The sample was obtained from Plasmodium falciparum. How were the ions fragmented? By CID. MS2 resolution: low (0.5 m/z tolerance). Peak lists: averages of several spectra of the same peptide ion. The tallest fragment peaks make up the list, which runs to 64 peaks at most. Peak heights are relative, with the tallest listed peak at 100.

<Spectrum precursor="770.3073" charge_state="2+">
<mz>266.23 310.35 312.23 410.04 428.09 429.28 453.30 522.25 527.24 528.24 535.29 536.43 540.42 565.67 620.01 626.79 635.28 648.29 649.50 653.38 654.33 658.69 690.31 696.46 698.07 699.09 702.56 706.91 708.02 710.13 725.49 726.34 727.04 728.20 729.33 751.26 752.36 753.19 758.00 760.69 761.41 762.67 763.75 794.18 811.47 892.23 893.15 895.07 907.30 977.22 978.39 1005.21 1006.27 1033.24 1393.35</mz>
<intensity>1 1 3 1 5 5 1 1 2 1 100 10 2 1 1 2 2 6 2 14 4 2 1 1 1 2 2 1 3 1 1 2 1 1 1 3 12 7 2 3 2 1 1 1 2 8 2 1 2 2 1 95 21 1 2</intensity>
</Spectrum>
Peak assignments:
- 535.29: y4
- 648.29: y5
- 811.47: y6
- 892.23: b6
- 1005.21: b7
- 626.79: y10-98^2
- 794.18: b6-98
- 907.30: b7-98
- 536.43: y4 isotope
- 893.15: b6 isotope
- 1006.27: b7 isotope
Peptide candidates:
* [Acetyl]-M[Oxidation]DS[Phospho]QEYIPQYK (prob. 99%)
Matched intensity: 70% | Backbone bonds with an ion: 3 of 10